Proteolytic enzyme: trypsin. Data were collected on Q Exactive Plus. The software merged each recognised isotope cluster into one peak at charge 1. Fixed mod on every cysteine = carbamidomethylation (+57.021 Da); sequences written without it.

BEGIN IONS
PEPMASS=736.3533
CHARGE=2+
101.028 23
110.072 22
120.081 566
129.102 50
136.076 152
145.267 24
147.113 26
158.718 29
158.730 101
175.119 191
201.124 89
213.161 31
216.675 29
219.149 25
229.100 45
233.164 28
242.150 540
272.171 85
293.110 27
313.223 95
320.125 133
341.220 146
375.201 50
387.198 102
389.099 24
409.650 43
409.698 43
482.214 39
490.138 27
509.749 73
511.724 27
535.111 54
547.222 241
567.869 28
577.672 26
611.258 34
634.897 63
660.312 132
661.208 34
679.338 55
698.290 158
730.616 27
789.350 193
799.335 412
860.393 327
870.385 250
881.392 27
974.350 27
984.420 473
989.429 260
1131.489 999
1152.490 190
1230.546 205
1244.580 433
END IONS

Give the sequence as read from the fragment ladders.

The precursor's neutral mass is 1470.692 Da, given m/z 736.3533 and charge 2+.

y series, C-terminal residue first, counted from water plus a proton (19.018):
y1 175.119: +156.101 = R
y3 482.214: +307.095 = possibly C(+57.02) + F
y4 611.258: +129.044 = E
y5 698.290: +87.032 = S
y6 799.335: +101.045 = T
y7 870.385: +71.050 = A
y8 984.420: +114.035 = N
y9 1131.489: +147.069 = F
y10 1230.546: +99.057 = V
Final y -> MH+: 241.15 = possibly L/I + Q

b ions read from the N-terminal end; the starting point is a proton (1.007):
b ion 242.150: +241.143 = possibly L/I + Q
b ion 341.220: +99.070 = V

Sequence with mass gaps: <241.143>VFNATSE<307.095>R.

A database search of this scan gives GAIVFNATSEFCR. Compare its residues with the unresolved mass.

The gap of 241.143 is GAI, calculated 241.143.
The gap of 307.095 is FC[+57.0215], calculated 307.099.
The whole peptide comes to 1470.693 Da, against 1470.692 measured.

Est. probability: 0.99
Interpreted peaks:
- 120.081: imm(F)
- 175.119: y1
- 213.161: internal-IV
- 242.150: b3
- 313.223: a4
- 341.220: b4
- 482.214: y3
- 611.258: y4
- 698.290: y5
- 799.335: y6
- 870.385: y7
- 984.420: y8
- 1131.489: y9
- 1230.546: y10